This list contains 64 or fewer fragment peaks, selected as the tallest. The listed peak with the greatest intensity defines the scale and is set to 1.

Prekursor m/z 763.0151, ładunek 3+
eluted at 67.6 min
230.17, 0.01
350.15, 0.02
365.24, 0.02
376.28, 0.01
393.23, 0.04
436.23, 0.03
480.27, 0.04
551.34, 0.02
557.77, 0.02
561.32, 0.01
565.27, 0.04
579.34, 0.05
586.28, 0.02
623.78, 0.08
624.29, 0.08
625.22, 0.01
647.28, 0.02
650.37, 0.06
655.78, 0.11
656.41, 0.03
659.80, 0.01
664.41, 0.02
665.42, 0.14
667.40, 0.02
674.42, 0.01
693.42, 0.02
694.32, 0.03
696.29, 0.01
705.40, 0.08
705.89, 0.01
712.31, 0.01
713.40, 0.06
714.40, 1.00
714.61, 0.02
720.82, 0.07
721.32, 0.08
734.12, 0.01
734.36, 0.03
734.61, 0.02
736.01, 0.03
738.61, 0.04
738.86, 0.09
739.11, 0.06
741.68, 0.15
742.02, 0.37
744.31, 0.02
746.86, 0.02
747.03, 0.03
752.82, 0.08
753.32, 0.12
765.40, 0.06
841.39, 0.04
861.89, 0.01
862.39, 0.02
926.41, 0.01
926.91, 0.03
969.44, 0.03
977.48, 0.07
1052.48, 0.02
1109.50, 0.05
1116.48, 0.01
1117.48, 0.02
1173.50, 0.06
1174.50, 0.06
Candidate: (tmt)-YSVADPDHGM(ox)QFEEFNR (prob. 0.99)
Modifications: a TMT 6/10/11-plex tag on the N-terminus and oxidation on M10
Calculated mass: 2286.0214 Da
Bonds covered: 13 of 16
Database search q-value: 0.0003
From protein: COPI associated protein (PF3D7_1409400, Q8IM01)
Residues: 198-214
Neutral mass: 2286.023 Da
Assigned peaks: 436.23 y3 | 565.27 y4 | 694.32 y5 | 841.39 y6 | 969.44 y7 | 1116.48 y8 | 1173.50 y9 | 655.78 y10++ | 393.23 b1 | 480.27 b2 | 579.34 b3 | 650.37 b4 | 765.40 b5 | 977.48 b7 | 557.77 b8++ | 586.28 b9++ | 659.80 b10++ | 861.89 b13++ | 926.41 b14++ | 1052.48 y8-CH4SO | 1109.50 y9-CH4SO | 623.78 y10-CH4SO++ | 647.28 y10-NH3++ | 752.82 y12-H2O++ | 561.32 b3-H2O | 365.24 a1 | 551.34 a3 | 741.68 prec-CH4SO+++ | 350.15 internal PDH | 230.17 tag ion | 624.29 y10-CH4SO++ isotope | 742.02 prec-CH4SO+++ isotope | 753.32 y12-H2O++ isotope | 862.39 b13++ isotope | 1174.50 y9 isotope

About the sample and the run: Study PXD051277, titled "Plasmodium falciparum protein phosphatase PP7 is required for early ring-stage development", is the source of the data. The biological material was derived from Plasmodium falciparum 3D7. Experimental condition: strain: 3D7 DiCre PP7-HA:loxP; material: schizonts (saponin-lysed parasite pellet); medium: RPMI 1640 with Albumax II in human erythrocytes; extract: SMOAC phosphopeptide enrichment, basic reversed-phase fractionation; tmt channels: vehicle (DMSO) vs rapamycin-induced PP7 disruption, 5 each; fraction: fraction 4. For digestion, trypsin was used. The mass spectrometer used was Orbitrap Eclipse, with CID as the fragmentation method.